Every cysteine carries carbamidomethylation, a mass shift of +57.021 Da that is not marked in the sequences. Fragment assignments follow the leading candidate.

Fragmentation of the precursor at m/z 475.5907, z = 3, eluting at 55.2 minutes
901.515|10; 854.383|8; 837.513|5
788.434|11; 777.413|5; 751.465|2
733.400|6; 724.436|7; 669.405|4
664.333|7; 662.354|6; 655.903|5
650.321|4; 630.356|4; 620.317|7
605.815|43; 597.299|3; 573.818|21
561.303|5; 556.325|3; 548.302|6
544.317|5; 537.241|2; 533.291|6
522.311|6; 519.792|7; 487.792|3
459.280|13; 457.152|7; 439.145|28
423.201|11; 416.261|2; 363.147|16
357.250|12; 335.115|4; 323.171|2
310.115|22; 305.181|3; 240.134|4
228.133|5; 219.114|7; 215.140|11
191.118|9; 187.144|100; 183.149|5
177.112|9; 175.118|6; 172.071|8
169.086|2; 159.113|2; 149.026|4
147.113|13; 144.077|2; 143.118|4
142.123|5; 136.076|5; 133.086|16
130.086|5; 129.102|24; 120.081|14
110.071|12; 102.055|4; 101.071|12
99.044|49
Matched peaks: y1 at 147.113, y3 at 357.250, y5 at 561.303, y7 at 788.434, y8 at 901.515, y9++ at 519.792, y10++ at 548.302, y11++ at 605.815, y12++ at 662.354, b2 at 215.140, y1-H2O at 129.102, y1-NH3 at 130.086, y7-CH4SO at 724.436, y8-CH4SO at 837.513, y9-CH4SO++ at 487.792, y11-CH4SO++ at 573.818, y11-NH3++ at 597.299, y12-CH4SO++ at 630.356, a2 at 187.144, int. DGH at 310.115, int. IDGH at 423.201, Imm-H at 110.071
Candidate: TIDGHINLGM[Oxidation]PLK 99%
Molecular formula: C62H105N17O19S | Theoretical neutral mass: 1423.7493 Da | Precursor mass error: +0.7 ppm | Intensity explained: 52% | Taxon: Homo sapiens

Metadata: Sample organism: Homo sapiens. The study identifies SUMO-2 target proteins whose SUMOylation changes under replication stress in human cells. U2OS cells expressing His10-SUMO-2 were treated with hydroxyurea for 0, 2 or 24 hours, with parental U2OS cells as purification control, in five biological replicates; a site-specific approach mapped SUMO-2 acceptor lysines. The sample: strain: U2OS; treatment: untreated; time: 0 h; extract: His10-SUMO-2 conjugate purification (denaturing). The peptides result from digestion with trypsin. The technique used to fragment the peptides was HCD.